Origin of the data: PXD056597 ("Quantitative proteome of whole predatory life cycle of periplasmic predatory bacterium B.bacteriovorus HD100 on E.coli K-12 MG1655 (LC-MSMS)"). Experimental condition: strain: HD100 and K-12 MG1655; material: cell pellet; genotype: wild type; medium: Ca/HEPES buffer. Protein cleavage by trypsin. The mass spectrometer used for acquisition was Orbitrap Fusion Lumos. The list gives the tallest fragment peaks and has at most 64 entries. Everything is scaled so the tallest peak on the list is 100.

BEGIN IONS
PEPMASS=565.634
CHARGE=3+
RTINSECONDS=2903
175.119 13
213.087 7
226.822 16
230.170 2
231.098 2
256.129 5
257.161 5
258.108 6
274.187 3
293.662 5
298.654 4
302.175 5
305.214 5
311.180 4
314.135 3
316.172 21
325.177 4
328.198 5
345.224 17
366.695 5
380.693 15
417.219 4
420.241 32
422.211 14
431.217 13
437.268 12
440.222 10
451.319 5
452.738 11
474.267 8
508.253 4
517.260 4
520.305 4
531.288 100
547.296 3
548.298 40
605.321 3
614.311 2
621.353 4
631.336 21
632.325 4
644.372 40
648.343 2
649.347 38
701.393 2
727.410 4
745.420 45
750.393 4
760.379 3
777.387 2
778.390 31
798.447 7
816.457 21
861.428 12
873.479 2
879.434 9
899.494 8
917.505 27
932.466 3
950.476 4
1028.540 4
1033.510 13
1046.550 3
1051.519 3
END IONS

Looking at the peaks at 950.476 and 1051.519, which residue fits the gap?
They sit 101.043 apart, and that matches threonine (T) (residue mass 101.048).

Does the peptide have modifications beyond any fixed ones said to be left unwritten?
Reportable modification: yes; a TMTpro tag on the N-terminus.

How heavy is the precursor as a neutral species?
Mass (neutral) 1693.880 Da, computed as (m/z − 1.00728) × 3.

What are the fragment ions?
175.12 y1+ +R; 274.19 y2+ +V; 345.22 y3+ +A; 474.27 y4+ +E; 531.29 y5+ +G; 644.37 y6+ +L; 745.42 y7+ +T; 816.46 y8+ +A; 917.51 y9+ +T; 1046.55 y10+ +E; 420.24 b1+ +[TMTpro]-D; 548.30 b2+ +Q; 649.35 b3+ +T; 778.39 b4+ +E; 879.43 b5+ +T; 950.48 b6+ +A; 1051.52 b7+ +T; 257.16 y2-NH3+; 328.20 y3-NH3+; 727.41 y7-H2O+; 798.45 y8-H2O+; 899.49 y9-H2O+; 1028.54 y10-H2O+; 631.34 b3-H2O+; 632.33 b3-NH3+; 760.38 b4-H2O+; 861.43 b5-H2O+; 932.47 b6-H2O+; 1033.51 b7-H2O+; 520.31 a2+; 621.35 a3+; 750.39 a4+; 213.09 int(TE-H2O); 231.10 int(TE); 258.11 int(GEA); 305.21 intact tag

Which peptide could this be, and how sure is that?
[TMTpro]-DQTETATLGEAVR (very strong, 99%)